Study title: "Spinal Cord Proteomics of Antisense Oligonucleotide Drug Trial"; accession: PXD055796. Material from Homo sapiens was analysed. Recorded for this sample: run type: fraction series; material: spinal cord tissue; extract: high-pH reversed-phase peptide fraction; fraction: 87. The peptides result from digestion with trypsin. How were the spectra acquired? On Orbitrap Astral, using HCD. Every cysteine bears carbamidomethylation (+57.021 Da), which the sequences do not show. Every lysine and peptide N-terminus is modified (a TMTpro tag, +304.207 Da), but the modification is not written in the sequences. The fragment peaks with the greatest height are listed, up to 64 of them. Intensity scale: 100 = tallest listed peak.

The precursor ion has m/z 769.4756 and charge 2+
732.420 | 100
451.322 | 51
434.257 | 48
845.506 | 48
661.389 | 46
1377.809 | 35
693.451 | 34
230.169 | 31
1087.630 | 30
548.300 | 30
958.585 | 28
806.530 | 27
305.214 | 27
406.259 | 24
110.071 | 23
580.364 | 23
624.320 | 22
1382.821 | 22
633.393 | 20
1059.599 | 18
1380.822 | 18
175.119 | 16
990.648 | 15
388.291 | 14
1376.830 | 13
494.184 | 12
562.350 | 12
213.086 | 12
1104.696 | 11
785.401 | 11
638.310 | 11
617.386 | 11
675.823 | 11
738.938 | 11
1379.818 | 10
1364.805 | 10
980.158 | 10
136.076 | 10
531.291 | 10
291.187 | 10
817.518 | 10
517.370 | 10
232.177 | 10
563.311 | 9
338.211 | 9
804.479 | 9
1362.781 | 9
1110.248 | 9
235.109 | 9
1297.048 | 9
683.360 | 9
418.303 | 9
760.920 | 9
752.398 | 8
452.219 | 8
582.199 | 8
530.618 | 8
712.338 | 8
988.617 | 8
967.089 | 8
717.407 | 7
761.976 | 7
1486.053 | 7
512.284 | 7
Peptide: ENLAILEK
Estimated probability: 0.50
Next best: ENLALLEK - 0.50
Mass alone cannot separate the I and L versions.
Neutral mass: 1536.937 Da
Fragment annotation (top candidate):
- y(1) +K, 451.322
- y(2) +E, 580.364
- y(3) +L, 693.451
- y(4) +I, 806.530
- y(6) +LA, 990.648
- y(7) +N, 1104.696
- b(1) +E, 434.257
- b(2) +N, 548.300
- b(3) +L, 661.389
- b(4) +A, 732.420
- b(5) +I, 845.506
- b(6) +L, 958.585
- b(7) +E, 1087.630
- y(2)-18, 562.350
- a(1), 406.259
- a(3), 633.393
- whole tag, 305.214